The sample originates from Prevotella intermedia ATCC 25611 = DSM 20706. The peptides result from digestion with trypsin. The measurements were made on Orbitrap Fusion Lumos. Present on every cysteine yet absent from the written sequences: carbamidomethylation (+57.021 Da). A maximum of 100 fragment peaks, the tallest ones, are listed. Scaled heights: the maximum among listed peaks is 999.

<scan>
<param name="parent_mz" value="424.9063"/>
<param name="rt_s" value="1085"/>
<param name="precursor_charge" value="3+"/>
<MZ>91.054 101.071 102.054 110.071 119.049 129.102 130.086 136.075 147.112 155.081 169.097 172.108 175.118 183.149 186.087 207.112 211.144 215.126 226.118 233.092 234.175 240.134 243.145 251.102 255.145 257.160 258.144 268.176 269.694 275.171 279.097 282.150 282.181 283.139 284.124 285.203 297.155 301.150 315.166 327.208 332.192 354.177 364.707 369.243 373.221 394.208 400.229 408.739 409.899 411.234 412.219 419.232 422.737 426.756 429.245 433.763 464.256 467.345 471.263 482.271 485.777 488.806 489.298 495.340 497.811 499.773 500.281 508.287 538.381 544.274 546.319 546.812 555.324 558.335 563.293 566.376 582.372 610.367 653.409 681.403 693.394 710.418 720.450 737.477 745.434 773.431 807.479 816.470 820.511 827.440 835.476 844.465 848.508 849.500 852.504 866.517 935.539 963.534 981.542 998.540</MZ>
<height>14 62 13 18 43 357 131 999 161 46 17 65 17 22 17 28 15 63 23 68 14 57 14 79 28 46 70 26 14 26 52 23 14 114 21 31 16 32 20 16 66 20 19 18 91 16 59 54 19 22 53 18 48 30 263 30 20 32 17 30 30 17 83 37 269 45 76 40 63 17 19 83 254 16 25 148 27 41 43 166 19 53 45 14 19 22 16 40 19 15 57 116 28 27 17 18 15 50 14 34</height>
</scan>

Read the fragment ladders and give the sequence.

Precursor at m/z 424.9063 and 3+, hence neutral mass 1271.697 Da.

Here is the y series, read from the C-terminus and starting from water plus a proton (19.018):
y1 147.112: +128.094 = K
y2 275.171: +128.059 = Q
y3 332.192: +57.021 = G
y4 429.245: +97.053 = P
y5 500.281: +71.036 = A
y7 710.418: +210.137 = a gap that fits L/I + P (order open)
y8 866.517: +156.099 = R
Gap between the last y ion and the whole peptide (MH+): 406.19 = an unread stretch

The b ions, taken from the N-terminus, build up from a proton (1.007):
b2 279.097: +278.090 = a gap that fits D + Y, or F + M, or M + M(+15.99) (order open)
b4 563.293: +284.196 = a gap that fits K + R (order open)
b6 773.431: +210.138 = a gap that fits L/I + P (order open)
b7 844.465: +71.034 = A
b9 998.540: +154.075 = a gap that fits G + P (order open)
Beyond the last b ion, up to the whole peptide (MH+, less water): 256.15 = a gap that fits K + Q (order open)

Joining the ladders at b 279.097 and y 866.517: 128.10 = K

These singly charged ions give only part of the sequence: <gap 278.090>KR<gap 210.138>APGQK.

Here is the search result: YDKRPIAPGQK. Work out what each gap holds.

278.090 = YD (calculated 278.090)
210.138 = PI (calculated 210.137)
Total: 1271.699 Da calculated, 1271.697 Da from the precursor.

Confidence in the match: very high
Explained peaks: [(136.075, "imm. Y"), (129.102, "y1-H2O"), (497.811, "y9^2+"), (429.245, "y4"), (555.324, "y10^2+"), (147.112, "y1"), (130.086, "y1-NH3"), (844.465, "b7"), (283.139, "int(PGQ)"), (489.298, "y9-NH3^2+"), (546.812, "y10-NH3^2+"), (251.102, "a2"), (500.281, "y5"), (258.144, "y2-NH3"), (332.192, "y3"), (215.126, "y4^2+"), (101.071, "imm. Q"), (400.229, "int(DKR)"), (412.219, "y4-NH3"), (710.418, "y7"), (279.097, "b2"), (422.737, "b7^2+"), (257.160, "y2-H2O"), (155.081, "int(PG)"), (499.773, "b9^2+"), (816.470, "a7"), (495.340, "int(KRPI)"), (998.540, "b9"), (285.203, "int(KR)"), (433.763, "y8^2+"), (849.500, "y8-NH3"), (275.171, "y2"), (563.293, "b4"), (282.150, "b4^2+"), (226.118, "int(APG)"), (183.149, "int(PI-CO)"), (773.431, "b6"), (411.234, "y4-H2O"), (354.177, "int(APGQ)"), (315.166, "y3-NH3"), (745.434, "a6"), (693.394, "y7-NH3"), (546.319, "y10-H2O^2+"), (419.232, "parent-NH3^3+"), (866.517, "y8"), (186.087, "int(GQ)"), (169.097, "int(AP)"), (471.263, "b8^2+"), (211.144, "int(PI)"), (827.440, "b7-NH3"), (282.181, "int(PIA)")]